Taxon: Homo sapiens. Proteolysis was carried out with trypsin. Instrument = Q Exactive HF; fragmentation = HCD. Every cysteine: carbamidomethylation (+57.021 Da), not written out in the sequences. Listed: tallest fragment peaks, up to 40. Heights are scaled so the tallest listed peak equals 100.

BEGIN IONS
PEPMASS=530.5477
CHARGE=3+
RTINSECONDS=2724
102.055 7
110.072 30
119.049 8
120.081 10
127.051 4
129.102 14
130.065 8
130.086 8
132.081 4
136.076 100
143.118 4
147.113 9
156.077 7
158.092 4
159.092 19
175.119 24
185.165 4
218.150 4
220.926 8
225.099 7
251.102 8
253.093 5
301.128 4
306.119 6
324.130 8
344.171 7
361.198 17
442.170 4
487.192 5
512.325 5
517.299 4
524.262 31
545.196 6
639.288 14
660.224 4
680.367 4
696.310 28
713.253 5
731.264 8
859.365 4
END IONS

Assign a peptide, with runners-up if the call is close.
AN(deam)HYEDYGDYWR
Assignment confidence: probable, 95%

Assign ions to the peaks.
imm. E 102.06 | imm. H 110.07 | imm. Y 136.08 | y1-17 158.09 | imm. W 159.09 | y1 175.12 | N(deam)H-28 internal 225.10 | N(deam)H internal 253.09 | HY internal 301.13 | b3-18 306.12 | b3 324.13 | y2-17 344.17 | y2 361.20 | b4 487.19 | y3 524.26 | N(deam)HYE internal 545.20 | y4 639.29 | y5 696.31 | b6-18 713.25 | b6 731.26

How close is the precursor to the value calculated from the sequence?
The mass error is -0.4 ppm, as the calculated m/z is 530.5479.